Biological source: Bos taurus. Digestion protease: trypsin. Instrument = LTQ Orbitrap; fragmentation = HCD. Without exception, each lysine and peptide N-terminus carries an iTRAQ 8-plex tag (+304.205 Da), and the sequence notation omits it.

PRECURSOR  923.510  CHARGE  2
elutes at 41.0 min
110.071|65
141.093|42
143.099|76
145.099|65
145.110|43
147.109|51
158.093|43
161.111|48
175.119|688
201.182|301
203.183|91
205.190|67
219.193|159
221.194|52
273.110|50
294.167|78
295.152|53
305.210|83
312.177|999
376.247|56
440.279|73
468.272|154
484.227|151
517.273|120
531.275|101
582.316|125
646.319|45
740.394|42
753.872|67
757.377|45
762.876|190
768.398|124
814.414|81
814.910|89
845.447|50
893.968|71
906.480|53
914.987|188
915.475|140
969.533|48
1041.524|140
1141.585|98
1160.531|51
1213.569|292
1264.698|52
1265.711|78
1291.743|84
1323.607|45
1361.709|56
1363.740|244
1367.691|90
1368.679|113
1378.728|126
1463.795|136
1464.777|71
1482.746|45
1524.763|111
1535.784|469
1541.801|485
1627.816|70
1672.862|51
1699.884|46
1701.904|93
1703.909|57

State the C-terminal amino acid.
That is arginine (R).

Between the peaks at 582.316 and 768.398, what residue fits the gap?
They sit 186.082 apart, and that matches tryptophan (W) (residue mass 186.079).

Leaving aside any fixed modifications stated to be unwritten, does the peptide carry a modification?
Nope.

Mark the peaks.
- y1 +R, 175.12
- y4 +NLD, 517.27
- y5 +E, 646.32
- y7 +WK, 1264.70
- y8 +N, 1378.73
- b1 +Y, 468.27
- b2 +N, 582.32
- b3 +W, 768.40
- y1-NH3, 158.09
- y8-NH3, 1361.71
- a1, 440.28
- a3, 740.39
- precursor-NH3 2+, 914.99
- intact tag, 305.21
- y7 iso1, 1265.71

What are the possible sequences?
- YNWKENLDR (confidence 90%)

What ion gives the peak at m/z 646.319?
m/z: 646.319 | Ion: y5 | Description: the last 5 residues (ENLDR), charge 1+